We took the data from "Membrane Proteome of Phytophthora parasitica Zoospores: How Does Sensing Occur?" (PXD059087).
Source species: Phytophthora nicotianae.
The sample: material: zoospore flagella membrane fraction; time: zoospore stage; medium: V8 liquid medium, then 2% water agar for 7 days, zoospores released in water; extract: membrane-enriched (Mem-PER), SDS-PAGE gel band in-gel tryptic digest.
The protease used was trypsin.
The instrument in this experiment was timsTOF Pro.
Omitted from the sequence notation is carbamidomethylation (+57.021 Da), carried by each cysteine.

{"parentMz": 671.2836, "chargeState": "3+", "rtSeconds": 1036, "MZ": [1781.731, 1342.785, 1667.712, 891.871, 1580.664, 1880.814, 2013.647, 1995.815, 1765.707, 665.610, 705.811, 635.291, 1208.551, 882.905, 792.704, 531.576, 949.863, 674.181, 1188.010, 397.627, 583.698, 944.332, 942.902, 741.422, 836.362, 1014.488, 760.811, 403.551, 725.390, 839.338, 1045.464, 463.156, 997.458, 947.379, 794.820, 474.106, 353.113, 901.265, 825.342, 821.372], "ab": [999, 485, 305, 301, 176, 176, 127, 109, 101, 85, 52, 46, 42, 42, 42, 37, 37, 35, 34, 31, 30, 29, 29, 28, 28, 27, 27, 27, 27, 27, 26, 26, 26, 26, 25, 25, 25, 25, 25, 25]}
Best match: MVNSGDEAYSHWTEEEK
Match confidence: 90%
Modifications: none
Chemical formula: C85H122N22O33S
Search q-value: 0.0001
Organism: Phytophthora nicotianae
Precursor neutral mass: 2010.829 Da
Order taken from the database: G5-Y9, S10-H11, T13-K17
Peak identities:
635.291: y5+
665.610: precursor-NH3+++
821.372: y6+
825.342: y14-H2O++
1045.464: y8+
1580.664: y13+
1667.712: y14+
1781.731: y15+
1880.814: y16+